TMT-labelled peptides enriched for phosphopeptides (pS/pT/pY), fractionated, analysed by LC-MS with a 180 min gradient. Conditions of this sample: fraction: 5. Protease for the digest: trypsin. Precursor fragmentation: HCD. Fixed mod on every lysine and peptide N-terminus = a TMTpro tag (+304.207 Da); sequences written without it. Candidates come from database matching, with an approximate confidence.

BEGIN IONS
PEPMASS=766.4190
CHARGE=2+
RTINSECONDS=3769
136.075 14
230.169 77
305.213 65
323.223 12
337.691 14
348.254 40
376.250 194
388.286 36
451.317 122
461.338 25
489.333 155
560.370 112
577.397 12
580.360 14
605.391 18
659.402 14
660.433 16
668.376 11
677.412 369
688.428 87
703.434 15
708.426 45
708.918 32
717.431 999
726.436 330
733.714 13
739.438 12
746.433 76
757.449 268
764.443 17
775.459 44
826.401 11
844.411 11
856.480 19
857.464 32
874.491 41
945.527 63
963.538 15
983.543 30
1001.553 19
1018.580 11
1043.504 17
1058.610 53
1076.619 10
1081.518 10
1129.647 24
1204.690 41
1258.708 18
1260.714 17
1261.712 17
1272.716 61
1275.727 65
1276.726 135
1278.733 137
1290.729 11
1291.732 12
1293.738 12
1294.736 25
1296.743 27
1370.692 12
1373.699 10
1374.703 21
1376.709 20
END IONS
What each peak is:
451.317	y1 +K
580.360	y2 +E
677.412	y3 +P
844.411	y4 +S[Phospho]
1043.504	y6 +AQ
376.250	b1 +A
489.333	b2 +I
560.370	b3 +A
688.428	b4 +Q
1081.518	b7 +S[Phospho]PE
659.402	y3-H2O
746.433	y4-H3PO4
826.401	y4-H2O
874.491	y5-H3PO4
945.527	y6-H3PO4
1058.610	y7-H3PO4
757.449	b5-H3PO4
983.543	b7-H3PO4
348.254	a1
461.338	a2
660.433	a4
717.431	prec-H3PO4²⁺
305.213	intact tag
Plausible peptides: {"AIAQS[Phospho]PEK": "99%"}
Chemical formula: C52[13C]14H113N12[15N]4O22P; Mass error: -4.5 ppm; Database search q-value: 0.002; Neutral mass: 1530.823 Da; Specificity: one end was not made by the enzyme